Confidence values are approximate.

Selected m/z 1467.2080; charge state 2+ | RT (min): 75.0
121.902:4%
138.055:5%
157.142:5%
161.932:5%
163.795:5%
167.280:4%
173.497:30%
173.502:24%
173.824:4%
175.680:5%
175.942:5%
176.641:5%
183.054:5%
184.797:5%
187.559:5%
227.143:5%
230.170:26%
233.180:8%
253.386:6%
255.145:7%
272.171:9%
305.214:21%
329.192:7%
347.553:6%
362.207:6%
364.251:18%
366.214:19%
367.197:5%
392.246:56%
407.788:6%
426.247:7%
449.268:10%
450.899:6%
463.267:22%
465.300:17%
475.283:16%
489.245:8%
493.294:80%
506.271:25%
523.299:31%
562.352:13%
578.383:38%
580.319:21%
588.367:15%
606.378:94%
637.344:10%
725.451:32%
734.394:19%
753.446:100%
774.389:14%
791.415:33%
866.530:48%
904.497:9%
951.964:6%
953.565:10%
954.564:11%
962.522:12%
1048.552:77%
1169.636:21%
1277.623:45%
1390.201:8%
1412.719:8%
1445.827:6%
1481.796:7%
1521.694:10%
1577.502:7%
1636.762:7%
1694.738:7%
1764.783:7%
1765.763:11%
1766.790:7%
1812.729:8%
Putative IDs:
1) [+304.2071]-STLFLSTDAGDEDGGDSGLGPGGPPGPR, 99%
Mass error: +0.1 ppm
Share of listed intensity explained: 73%
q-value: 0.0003
Protein: SH3 and multiple ankyrin repeat domains protein 1 (Shank1, Q9WV48)
Stretches of unproven order: T7-D8, A9-D11, E12-D13, G14-D16, S17-G18, P27-R28
Ions assigned:
y2-NH3: 255.145
y2: 272.171
whole tag: 305.214
y3: 329.192
internal-TLF: 362.207
a1: 364.251
b1: 392.246
y4: 426.247
a2: 465.300
b2-H2O: 475.283
b2: 493.294
y5-NH3: 506.271
y5: 523.299
a3: 578.383
y6: 580.319
b3-H2O: 588.367
b3: 606.378
y7: 637.344
a4: 725.451
y8: 734.394
b4: 753.446
y9-NH3: 774.389
y9: 791.415
b5: 866.530
y10: 904.497
b6: 953.565
b6 isotope: 954.564
y12: 1048.552
b8: 1169.636
y15: 1277.623
b11: 1412.719
y17: 1521.694
y20: 1764.783

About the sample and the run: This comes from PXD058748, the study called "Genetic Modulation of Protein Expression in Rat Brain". Sample species: Rattus norvegicus. The sample: material: whole brain. Cleaved with trypsin. Instrument = Orbitrap Fusion; fragmentation = HCD.